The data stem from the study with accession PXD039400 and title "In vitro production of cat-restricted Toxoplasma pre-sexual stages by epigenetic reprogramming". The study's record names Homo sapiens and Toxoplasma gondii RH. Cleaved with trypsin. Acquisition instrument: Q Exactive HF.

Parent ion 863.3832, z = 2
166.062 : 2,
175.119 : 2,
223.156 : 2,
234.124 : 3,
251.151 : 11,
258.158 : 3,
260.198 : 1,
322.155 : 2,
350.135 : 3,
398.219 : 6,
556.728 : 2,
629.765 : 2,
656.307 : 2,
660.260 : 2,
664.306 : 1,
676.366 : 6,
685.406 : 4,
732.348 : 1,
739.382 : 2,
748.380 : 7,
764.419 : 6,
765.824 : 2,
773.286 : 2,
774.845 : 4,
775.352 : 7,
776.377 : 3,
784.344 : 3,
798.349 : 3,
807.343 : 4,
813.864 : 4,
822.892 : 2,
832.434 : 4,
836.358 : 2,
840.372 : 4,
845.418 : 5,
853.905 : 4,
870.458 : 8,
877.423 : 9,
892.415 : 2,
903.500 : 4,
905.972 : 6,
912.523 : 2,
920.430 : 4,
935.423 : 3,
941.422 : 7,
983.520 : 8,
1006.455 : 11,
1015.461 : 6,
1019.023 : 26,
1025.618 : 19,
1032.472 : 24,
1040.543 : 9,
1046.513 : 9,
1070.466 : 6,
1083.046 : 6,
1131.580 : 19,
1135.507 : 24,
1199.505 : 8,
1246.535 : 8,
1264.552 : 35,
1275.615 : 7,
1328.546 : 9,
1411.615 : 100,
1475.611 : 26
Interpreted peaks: 175.119 [y1], 322.155 [y2], 840.372 [y6], 941.422 [y7], 1070.466 [y8], 1199.505 [y9], 1328.546 [y10], 1475.611 [y11], 251.151 [b2], 398.219 [b3], 656.307 [b5], 258.158 [y2-64], 877.423 [y7-64], 1006.455 [y8-64], 1135.507 [y9-64], 1264.552 [y10-64], 1411.615 [y11-64], 1015.461 [b8-18], 223.156 [a2]
Putative IDs:
* LHFEEETFQQDM[Oxidation]R: high, 99%
Modifications: oxidation on M12
Formula: C74H108N20O26S
Matched intensity: 52%
Organism: Toxoplasma gondii
Observed mass: 1724.752 Da
Order not shown by the fragments: L1-H2, F8-D11